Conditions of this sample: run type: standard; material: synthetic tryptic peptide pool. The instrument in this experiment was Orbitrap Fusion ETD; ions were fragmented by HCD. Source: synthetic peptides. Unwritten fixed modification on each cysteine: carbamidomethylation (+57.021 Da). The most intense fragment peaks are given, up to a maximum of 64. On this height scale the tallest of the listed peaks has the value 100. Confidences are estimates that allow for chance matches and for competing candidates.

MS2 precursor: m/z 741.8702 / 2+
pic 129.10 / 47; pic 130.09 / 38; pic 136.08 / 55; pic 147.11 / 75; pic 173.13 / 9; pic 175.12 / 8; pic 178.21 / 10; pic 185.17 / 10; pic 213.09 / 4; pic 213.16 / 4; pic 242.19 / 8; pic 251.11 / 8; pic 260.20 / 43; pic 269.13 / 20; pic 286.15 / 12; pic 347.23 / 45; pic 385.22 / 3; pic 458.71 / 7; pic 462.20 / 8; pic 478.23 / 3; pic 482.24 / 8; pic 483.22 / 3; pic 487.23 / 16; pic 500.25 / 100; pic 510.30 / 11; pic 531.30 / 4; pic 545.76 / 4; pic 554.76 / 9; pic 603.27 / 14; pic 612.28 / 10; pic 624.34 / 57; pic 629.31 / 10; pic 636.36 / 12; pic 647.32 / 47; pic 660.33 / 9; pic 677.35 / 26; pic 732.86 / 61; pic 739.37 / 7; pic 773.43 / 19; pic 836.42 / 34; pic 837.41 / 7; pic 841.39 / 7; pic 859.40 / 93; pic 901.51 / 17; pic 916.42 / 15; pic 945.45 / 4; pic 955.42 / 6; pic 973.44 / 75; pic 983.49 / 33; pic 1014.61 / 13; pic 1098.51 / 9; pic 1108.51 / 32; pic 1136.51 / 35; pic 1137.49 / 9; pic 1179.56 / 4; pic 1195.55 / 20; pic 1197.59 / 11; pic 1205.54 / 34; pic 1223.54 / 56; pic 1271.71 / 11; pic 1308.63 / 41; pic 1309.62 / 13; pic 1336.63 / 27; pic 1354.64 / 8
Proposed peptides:
- ERVDFPDGGYSLK (0.99)
Chemical formula: C66H99N17O22
Precursor mass error: +7.3 ppm
Backbone bonds with an ion: 12 of 12
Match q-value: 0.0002
Precursor neutral mass: 1481.726 Da
Order not shown by the fragments: none
Fragment assignments: {"y1-H2O": 129.10, "y1-NH3": 130.09, "Y immonium": 136.08, "y1": 147.11, "internal-PD": 213.09, "y2-H2O": 242.19, "y2": 260.20, "b2-NH3": 269.13, "b2": 286.15, "y3": 347.23, "b3": 385.22, "b8++": 458.71, "b4-H2O": 482.24, "b4-NH3": 483.22, "b9++": 487.23, "b4": 500.25, "y4": 510.30, "b11-H2O++": 603.27, "b11++": 612.28, "y6": 624.34, "b5-H2O": 629.31, "b5": 647.32, "y12++": 677.35, "precursor-H2O++": 732.86, "y7": 739.37, "y8": 836.42, "y8 isotope": 837.41, "b7-H2O": 841.39, "b7": 859.40, "b8": 916.42, "a9": 945.45, "b9": 973.44, "y9": 983.49, "y10": 1098.51, "a10": 1108.51, "b10": 1136.51, "a11": 1195.55, "y11": 1197.59, "b11-H2O": 1205.54, "b11": 1223.54, "a12": 1308.63, "a12 isotope": 1309.62, "b12": 1336.63}